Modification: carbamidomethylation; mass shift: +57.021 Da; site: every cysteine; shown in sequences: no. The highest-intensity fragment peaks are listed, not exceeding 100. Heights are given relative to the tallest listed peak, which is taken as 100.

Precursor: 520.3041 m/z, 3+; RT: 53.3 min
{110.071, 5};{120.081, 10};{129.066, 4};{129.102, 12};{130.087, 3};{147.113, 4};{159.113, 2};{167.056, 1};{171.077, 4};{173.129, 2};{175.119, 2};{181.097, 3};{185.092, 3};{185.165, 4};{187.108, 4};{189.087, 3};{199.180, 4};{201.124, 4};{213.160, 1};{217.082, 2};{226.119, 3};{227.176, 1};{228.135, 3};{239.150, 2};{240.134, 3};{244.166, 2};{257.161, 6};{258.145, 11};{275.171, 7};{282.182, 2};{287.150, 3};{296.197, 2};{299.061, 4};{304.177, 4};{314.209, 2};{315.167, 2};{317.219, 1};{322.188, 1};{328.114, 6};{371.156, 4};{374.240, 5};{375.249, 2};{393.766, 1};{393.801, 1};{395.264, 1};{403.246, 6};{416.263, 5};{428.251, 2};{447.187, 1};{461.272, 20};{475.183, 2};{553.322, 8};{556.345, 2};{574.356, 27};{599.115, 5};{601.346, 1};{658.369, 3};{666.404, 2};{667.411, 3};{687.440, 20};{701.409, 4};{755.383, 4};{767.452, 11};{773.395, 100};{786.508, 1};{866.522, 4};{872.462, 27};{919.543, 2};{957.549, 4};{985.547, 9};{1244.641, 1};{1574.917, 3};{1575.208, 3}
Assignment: FRVPTGDVLLSVQK
Estimated confidence: 0.99
PTMs: none; Theoretical neutral mass: 1557.8879 Da; Precursor mass error: +1.7 ppm; Matched intensity: 75%; Bond coverage: 11 of 13; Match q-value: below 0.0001; From protein: Glucosidase II subunit alpha (G4M039); Neutral mass: 1557.890 Da
Matched peaks: 773.395: b(7); 574.356: y(5); 872.462: b(8); 687.440: y(6); 461.272: y(4); 129.102: y(1)-H2O; 258.145: y(2)-NH3; 120.081: Imm-F; 985.547: b(9); 275.171: y(2); 257.161: y(2)-H2O; 403.246: b(3); 374.240: y(3); 304.177: b(2); 187.108: internal SV; 957.549: a(9); 185.165: internal VL-CO; 201.124: internal LS; 755.383: b(7)-H2O; 371.156: internal PTGD; 199.180: internal LL-CO; 147.113: y(1); 287.150: b(2)-NH3; 658.369: b(6); 130.087: y(1)-NH3; 228.135: internal VQ; 159.113: internal SV-CO; 173.129: internal LS-CO; 428.251: internal LSVQ; 296.197: internal LLS-H2O; 314.209: internal LLS; 315.167: internal SVQ; 556.345: y(5)-H2O; 375.249: a(3); 227.176: internal LL; 786.508: y(7); 213.160: internal VL; 601.346: b(5)

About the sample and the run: Taxonomy: Schistosoma mansoni. Sample details: material: esophageal fragment; time: adult, 45 days after mouse infection. The digesting enzyme was trypsin.